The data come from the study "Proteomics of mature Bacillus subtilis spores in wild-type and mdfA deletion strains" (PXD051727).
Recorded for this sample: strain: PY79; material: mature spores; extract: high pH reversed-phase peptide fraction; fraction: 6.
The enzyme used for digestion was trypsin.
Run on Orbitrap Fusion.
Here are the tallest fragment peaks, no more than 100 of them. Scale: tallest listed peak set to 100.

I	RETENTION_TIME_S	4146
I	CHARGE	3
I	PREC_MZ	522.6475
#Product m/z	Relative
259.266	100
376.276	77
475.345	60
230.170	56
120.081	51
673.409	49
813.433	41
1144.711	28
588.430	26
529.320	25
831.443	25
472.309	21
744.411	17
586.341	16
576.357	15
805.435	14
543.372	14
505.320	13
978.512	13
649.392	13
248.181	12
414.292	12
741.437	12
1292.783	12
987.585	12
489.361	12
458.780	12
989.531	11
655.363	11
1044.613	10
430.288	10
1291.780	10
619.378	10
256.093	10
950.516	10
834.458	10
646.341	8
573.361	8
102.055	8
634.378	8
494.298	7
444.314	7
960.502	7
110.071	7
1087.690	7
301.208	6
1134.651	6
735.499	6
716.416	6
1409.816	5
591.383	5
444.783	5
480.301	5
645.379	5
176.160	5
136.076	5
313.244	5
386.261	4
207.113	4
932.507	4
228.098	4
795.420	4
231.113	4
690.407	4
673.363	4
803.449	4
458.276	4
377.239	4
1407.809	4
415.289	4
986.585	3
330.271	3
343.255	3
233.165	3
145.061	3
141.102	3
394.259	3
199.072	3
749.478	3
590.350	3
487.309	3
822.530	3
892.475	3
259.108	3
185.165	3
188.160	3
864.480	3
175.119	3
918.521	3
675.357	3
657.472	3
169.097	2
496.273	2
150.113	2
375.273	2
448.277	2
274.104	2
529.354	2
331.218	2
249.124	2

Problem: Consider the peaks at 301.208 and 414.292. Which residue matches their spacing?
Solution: The spacing comes out at 113.084. That corresponds to leucine or isoleucine (L/I), residue mass 113.084.

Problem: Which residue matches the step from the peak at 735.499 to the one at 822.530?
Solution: The distance between the peaks is 87.031, which fits the residue mass of serine (S), 87.032.

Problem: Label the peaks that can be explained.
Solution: y1 +K(tmt) (376.276); y2 +V (475.345); y3 +L (588.430); y4 +F (735.499); y5 +S (822.530); b1 +(tmt)-A (301.208); b2 +L (414.292); b3 +N(deam) (529.320); b4 +G (586.341); b6 +SA (744.411); b7 +S (831.443); b8 +F (978.512); b5-18 (655.363); b7-18 (813.433); b8-18 (960.502); a6 (716.416); a7 (803.449); a8 (950.516); immonium F (120.081); intact tag (230.170)

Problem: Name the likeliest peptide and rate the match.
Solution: {"(tmt)-ALN(deam)GSASFLVK(tmt)": 0.99}

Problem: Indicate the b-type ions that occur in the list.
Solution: b1, b2, b3, b4, b6, b7 and b8.

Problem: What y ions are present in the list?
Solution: y1, y2, y3, y4 and y5.

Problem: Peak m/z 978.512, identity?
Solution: m/z 978.512 represents b8, namely the first 8 residues (ALNGSASF), charge 1+.